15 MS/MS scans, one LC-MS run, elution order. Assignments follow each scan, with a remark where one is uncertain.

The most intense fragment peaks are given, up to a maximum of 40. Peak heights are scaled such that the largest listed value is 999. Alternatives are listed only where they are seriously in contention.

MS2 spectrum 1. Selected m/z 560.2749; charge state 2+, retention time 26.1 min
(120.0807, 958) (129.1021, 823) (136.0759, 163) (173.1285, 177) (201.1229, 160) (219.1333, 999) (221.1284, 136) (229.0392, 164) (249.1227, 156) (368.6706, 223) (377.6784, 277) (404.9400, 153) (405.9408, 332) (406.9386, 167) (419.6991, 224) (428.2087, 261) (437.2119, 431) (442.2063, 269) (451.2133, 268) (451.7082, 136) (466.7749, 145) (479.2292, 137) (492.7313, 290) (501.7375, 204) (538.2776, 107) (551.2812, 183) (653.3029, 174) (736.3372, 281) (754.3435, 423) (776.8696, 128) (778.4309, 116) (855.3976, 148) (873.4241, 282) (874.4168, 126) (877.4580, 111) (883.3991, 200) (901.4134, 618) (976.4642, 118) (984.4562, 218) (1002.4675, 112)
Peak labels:
- y2, 219.1333
- b5, 538.2776
- b6, 653.3029
- b7, 754.3435
- b7^2+, 377.6784
- b8, 901.4134
- b8^2+, 451.2133
- b9, 1002.4675
- b9^2+, 501.7375
- y2-18, 201.1229
- b7-18, 736.3372
- b7-18^2+, 368.6706
- b8-18^2+, 442.2063
- b9-18, 984.4562
- b9-18^2+, 492.7313
- a8, 873.4241
- int(TF-28), 221.1284
- int(TF), 249.1227
- imm F, 120.0807
Candidates, best first:
* KQHGSN(deam)TFTV, 95%
Chemical formula: C48H74N14O17; Theoretical neutral mass: 1118.5356 Da; Species: Homo sapiens

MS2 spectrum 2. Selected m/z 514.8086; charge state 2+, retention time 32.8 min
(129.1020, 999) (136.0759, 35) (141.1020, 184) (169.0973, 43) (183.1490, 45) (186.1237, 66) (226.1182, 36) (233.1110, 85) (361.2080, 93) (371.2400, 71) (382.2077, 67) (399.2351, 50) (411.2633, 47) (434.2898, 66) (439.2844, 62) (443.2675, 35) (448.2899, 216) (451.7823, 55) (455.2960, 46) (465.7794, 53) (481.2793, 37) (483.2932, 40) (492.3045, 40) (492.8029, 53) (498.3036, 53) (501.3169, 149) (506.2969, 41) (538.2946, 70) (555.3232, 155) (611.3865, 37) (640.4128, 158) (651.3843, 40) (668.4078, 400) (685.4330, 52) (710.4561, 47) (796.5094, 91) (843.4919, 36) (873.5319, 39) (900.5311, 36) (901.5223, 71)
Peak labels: none
Candidates, best first: unidentified

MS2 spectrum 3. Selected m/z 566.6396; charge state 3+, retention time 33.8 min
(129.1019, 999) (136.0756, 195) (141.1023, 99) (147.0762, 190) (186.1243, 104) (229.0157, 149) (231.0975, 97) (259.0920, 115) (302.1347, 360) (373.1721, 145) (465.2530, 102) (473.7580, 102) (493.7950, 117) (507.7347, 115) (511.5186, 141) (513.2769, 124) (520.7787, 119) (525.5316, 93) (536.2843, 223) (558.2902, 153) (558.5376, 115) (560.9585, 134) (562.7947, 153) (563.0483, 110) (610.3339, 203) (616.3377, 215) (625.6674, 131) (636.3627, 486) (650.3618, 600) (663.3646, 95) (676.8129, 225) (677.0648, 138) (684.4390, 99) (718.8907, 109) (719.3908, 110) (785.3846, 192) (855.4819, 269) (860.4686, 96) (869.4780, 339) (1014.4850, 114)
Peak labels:
- y2, 231.0975
- y3, 302.1347
- y4, 373.1721
- b7, 684.4390
Candidates, best first:
* KALVSGKPAESSAVAAT(-h2o)E, 20%
* KALVSGKPAESSAVAATE(-h2o), 15%
The site of the modification is ambiguous.

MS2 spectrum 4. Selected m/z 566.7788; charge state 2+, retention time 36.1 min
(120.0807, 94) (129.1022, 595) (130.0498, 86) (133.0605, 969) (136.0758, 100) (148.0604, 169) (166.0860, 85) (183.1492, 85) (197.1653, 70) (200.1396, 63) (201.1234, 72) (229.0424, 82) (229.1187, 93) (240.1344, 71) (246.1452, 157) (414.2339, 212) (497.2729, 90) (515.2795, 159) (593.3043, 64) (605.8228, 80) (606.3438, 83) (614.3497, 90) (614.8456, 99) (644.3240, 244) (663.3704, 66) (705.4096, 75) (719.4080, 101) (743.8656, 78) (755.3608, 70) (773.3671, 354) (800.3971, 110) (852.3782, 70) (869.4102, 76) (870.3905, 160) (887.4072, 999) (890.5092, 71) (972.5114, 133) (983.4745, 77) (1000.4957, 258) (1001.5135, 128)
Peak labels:
- y1, 133.0605
- y2, 246.1452
- b4, 414.2339
- b5, 515.2795
- b6, 644.3240
- b7, 773.3671
- b8, 887.4072
- b9, 1000.4957
- y2-17, 229.1187
- b5-18, 497.2729
- b7-18, 755.3608
- b8-17, 870.3905
- b9-17, 983.4745
Candidates, best first:
* KN(deam)GITEENLN, 95%
Chemical formula: C46H77N13O20; Theoretical neutral mass: 1131.5408 Da; Species: Homo sapiens

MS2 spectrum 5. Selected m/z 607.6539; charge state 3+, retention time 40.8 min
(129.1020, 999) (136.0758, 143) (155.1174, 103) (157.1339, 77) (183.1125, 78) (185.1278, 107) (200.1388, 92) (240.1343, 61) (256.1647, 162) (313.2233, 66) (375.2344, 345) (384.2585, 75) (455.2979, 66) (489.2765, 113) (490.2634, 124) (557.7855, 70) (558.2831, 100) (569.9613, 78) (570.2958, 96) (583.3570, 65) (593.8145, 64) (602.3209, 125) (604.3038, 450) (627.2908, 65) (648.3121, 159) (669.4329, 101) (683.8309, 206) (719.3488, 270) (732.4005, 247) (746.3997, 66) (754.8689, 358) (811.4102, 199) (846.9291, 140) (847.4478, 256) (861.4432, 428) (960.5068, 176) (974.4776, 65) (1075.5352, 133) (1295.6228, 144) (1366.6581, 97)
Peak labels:
- y3, 375.2344
- y4, 489.2765
- y5, 604.3038
- y6, 732.4005
- y9, 1075.5352
- y11, 1295.6228
- y11^2+, 648.3121
- y12, 1366.6581
- y12^2+, 683.8309
- y13^2+, 719.3488
- y14^2+, 754.8689
- y15^2+, 811.4102
- y16^2+, 846.9291
- b2, 200.1388
- b3, 313.2233
- b4, 384.2585
- b5, 455.2979
- b7, 583.3570
- b9, 861.4432
- b10, 960.5068
- b2-17, 183.1125
- int(AL-28), 157.1339
- int(AL), 185.1278
- int(ALA), 256.1647
- imm Y, 136.0758
Candidates, best first:
* KALAAAGYDVEKN(deam)NSRI, 50%
* KALAAAGYDVEKNN(deam)SRI, 50%
The site of the modification is ambiguous.

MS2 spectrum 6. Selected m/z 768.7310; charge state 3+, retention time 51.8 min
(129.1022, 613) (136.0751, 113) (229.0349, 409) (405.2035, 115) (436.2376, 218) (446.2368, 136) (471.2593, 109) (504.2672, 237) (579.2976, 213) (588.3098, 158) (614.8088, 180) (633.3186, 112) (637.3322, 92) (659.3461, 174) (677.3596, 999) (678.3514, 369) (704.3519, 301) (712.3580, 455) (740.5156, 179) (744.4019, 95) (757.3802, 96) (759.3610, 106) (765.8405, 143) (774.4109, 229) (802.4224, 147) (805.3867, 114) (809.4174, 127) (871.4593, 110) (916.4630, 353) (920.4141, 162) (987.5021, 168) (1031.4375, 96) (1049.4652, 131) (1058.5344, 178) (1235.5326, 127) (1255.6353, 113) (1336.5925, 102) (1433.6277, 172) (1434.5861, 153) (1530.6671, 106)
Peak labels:
- y4, 471.2593
- y7, 802.4224
- y9, 916.4630
- y10, 987.5021
- y11, 1058.5344
- b6, 712.3580
- b7, 809.4174
- b7^2+, 405.2035
- b11^2+, 588.3098
- b13^2+, 659.3461
- b11-18^2+, 579.2976
- b12-18^2+, 614.8088
Candidates, best first:
* KPSQD(cam)VPPPATAAAGGPPHPQLN, 35%

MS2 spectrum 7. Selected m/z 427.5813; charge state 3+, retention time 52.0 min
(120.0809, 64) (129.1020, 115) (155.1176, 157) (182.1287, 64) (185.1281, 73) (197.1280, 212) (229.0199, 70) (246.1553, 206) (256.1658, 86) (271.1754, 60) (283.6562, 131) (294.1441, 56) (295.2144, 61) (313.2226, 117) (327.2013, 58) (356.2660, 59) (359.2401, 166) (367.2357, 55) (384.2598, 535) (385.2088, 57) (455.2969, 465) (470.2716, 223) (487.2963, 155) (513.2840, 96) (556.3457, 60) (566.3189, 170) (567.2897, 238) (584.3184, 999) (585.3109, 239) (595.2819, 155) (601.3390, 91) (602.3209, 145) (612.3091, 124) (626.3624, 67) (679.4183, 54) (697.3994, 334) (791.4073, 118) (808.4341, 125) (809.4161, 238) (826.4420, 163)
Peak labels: none
Candidates, best first: no confident match

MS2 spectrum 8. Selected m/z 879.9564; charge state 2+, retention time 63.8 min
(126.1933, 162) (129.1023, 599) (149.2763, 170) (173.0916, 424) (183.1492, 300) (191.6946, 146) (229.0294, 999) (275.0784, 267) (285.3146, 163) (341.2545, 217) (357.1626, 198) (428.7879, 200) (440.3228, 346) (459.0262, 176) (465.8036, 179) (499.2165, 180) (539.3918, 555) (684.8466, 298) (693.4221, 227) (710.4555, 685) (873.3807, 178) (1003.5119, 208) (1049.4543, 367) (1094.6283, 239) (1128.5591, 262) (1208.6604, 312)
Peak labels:
- y10, 1049.4543
- b3, 341.2545
- b4, 440.3228
- b5, 539.3918
- b7, 710.4555
- b11, 1094.6283
- b12, 1208.6604
- b13^2+, 684.8466
- b7-17, 693.4221
- int(TA), 173.0916
- int(NC(cam)), 275.0784
- int(PAN(deam)TN), 499.2165
Candidates, best first:
* KVIVVGNPAN(deam)TNC(cam)LTAS, 65%
* KVIVVGNPANTN(deam)C(cam)LTAS, 15%
The site of the modification is ambiguous.
Species: Homo sapiens

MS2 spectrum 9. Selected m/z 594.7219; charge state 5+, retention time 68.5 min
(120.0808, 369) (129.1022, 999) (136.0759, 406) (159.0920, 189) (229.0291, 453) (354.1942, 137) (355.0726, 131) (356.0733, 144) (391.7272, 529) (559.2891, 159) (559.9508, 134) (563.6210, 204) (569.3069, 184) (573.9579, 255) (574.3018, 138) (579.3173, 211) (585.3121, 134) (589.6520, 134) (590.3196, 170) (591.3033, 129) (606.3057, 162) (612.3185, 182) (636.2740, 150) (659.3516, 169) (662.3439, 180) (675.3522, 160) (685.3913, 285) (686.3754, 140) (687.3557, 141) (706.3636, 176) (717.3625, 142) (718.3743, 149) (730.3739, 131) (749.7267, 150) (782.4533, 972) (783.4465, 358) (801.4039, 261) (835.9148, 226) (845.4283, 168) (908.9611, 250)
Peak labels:
- y6, 685.3913
- y7, 782.4533
- y7^2+, 391.7272
- b10^2+, 659.3516
- b14^2+, 801.4039
- b15^3+, 563.6210
- b16^2+, 908.9611
- b16^3+, 606.3057
- b15-18^2+, 835.9148
- imm F, 120.0808
- imm Y, 136.0759
Candidates, best first:
* KERFSLYQHQGGLGSQVSALPPNSLVR isolated at M+1, 60%

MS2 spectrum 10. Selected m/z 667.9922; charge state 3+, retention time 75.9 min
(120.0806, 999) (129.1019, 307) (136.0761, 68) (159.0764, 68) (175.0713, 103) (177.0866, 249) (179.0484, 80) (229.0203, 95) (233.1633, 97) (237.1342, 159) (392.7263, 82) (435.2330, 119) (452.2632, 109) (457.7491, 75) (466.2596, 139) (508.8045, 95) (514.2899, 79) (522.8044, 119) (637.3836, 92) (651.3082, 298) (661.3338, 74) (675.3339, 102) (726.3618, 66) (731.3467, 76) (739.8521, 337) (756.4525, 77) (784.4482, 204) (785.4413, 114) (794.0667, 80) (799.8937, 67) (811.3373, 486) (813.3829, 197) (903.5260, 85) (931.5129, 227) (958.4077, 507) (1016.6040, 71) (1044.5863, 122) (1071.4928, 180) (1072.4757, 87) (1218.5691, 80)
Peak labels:
- y2, 177.0866
- b11^2+, 675.3339
- b12^2+, 739.8521
- b13^2+, 813.3829
- y2-18, 159.0764
- b12-17^2+, 731.3467
- imm F, 120.0806
Candidates, best first:
* KELTEEK(cam)ESAFEFLSSA, 10%
* KE(cam)LTEEKESAFEFLSSA, 5%
* KELTEEKE(cam)SAFEFLSSA, 5%
* KELTEE(cam)KESAFEFLSSA, 5%
The site of the modification is ambiguous.

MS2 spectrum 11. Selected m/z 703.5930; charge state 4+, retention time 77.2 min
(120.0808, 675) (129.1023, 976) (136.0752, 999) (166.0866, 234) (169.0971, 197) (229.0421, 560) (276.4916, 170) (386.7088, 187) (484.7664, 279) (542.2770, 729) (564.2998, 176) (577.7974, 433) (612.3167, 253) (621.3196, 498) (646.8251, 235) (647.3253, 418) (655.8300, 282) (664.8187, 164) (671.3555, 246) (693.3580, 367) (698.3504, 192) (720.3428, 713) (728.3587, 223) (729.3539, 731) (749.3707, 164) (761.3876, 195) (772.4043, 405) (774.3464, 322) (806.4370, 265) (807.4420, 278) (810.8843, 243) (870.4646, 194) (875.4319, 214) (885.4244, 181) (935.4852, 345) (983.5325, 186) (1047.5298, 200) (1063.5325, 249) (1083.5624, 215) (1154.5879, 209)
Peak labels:
- y1, 166.0866
- y5, 693.3580
- y6, 806.4370
- y7, 935.4852
- y8, 1063.5325
- b7, 772.4043
- b7^2+, 386.7088
- b9^2+, 484.7664
- b10, 1083.5624
- b10^2+, 542.2770
- b11, 1154.5879
- b11^2+, 577.7974
- b12^2+, 621.3196
- b13^2+, 664.8187
- b14^2+, 729.3539
- b15^2+, 810.8843
- b6-17, 698.3504
- b12-18^2+, 612.3167
- b13-18^2+, 655.8300
- b14-18^2+, 720.3428
- imm F, 120.0808
- imm Y, 136.0752
Candidates, best first:
* (cam)-KRQTSGGPVDASSEYQQELERELF, 35%
* K(cam)RQTSGGPVDASSEYQQELERELF, 5%
The site of the modification is ambiguous.

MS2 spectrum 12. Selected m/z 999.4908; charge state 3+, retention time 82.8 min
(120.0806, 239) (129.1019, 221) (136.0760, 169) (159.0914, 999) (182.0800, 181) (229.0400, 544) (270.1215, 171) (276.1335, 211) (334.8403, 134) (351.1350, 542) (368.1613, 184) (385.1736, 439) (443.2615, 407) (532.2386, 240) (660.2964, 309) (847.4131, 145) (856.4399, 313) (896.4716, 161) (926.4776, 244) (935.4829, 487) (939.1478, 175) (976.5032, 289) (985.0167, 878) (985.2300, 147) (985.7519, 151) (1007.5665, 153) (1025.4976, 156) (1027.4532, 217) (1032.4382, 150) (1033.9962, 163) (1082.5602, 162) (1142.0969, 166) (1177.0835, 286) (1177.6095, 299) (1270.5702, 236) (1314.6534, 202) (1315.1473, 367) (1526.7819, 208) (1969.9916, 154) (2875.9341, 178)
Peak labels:
- y1, 182.0800
- y2, 368.1613
- y8, 1027.4532
- b5, 443.2615
- b17^2+, 856.4399
- b19^2+, 935.4829
- b20^2+, 985.0167
- b24^2+, 1177.0835
- b26^2+, 1314.6534
- b19-18^2+, 926.4776
- b20-17^2+, 976.5032
- int(FQ), 276.1335
- int(PSAE), 385.1736
- int(PSAEF), 532.2386
- int(PSAEFQ), 660.2964
- imm F, 120.0806
- imm Y, 136.0760
- imm W, 159.0914
- b26^2+ isotope, 1315.1473
Candidates, best first:
* KGTGVPVGQKGTLQC(cam)EASAVPSAEFQWY isolated at M+1, 90%
Chemical formula: C133H203N35O42S; Theoretical neutral mass: 2994.4546 Da; Species: Homo sapiens

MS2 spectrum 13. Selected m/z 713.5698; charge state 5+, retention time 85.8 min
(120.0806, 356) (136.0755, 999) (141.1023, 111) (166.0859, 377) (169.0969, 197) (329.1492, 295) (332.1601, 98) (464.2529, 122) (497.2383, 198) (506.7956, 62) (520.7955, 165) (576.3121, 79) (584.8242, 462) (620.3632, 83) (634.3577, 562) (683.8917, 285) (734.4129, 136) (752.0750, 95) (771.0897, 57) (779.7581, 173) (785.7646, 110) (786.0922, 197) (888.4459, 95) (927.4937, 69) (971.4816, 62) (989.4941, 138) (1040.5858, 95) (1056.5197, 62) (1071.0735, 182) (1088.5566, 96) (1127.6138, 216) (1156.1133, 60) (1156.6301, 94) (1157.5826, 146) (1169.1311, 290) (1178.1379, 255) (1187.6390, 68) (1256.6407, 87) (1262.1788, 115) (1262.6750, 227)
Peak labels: none
Candidates, best first: unassigned

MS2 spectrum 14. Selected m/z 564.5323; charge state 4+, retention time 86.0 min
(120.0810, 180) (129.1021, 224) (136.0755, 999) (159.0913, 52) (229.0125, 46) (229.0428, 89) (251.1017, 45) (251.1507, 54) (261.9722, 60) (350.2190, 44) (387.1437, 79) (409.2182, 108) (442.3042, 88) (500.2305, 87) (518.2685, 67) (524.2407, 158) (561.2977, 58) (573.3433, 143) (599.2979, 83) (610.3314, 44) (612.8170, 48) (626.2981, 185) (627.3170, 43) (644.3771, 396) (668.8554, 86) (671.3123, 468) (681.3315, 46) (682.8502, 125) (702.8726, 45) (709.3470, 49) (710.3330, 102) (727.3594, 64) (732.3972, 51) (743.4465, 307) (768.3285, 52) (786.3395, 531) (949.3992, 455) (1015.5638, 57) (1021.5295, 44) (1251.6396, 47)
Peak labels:
- y3, 387.1437
- y4, 500.2305
- y5, 599.2979
- y6, 727.3594
- y17^3+, 709.3470
- b8^2+, 518.2685
- b10^2+, 626.2981
- b11^2+, 682.8502
- y6-17, 710.3330
- int(VLH), 350.2190
- imm Y, 136.0755
Candidates, best first:
* KDLYMLRDSELYQVLHAC(cam) isolated at M+1, 90%
Chemical formula: C99H156N26O30S2; Theoretical neutral mass: 2253.0922 Da; Species: Homo sapiens

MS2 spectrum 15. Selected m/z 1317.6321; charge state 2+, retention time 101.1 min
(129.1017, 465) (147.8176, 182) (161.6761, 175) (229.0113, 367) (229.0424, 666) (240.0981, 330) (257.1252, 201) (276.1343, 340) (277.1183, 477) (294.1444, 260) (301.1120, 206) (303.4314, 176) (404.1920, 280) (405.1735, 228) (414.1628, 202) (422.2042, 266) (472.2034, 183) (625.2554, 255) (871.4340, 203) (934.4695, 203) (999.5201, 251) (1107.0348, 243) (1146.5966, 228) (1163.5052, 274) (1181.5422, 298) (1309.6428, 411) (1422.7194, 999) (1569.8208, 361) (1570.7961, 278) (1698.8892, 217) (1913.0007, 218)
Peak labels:
- y2, 294.1444
- y3, 422.2042
- b10, 999.5201
- b11, 1146.5966
- b12, 1309.6428
- b13, 1422.7194
- b14, 1569.8208
- y2-18, 276.1343
- y2-17, 277.1183
- y3-18, 404.1920
- y3-17, 405.1735
- int(PSTGE), 472.2034
Candidates, best first:
* KLPSTGEGTQFYLFENVDNAQQF isolated at M+1, 85%
Chemical formula: C119H173N29O39; Theoretical neutral mass: 2632.2445 Da; Species: Homo sapiens

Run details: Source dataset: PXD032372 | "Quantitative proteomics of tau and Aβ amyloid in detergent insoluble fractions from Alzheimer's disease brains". Source organism: Homo sapiens. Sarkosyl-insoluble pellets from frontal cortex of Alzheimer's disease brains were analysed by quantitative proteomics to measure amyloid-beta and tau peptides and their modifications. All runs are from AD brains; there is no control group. Conditions of this sample: material: frontal cortex; clinical group: Alzheimer's disease. The enzyme used for digestion was Lys-N. Instrument: Orbitrap Eclipse (fragmentation by HCD).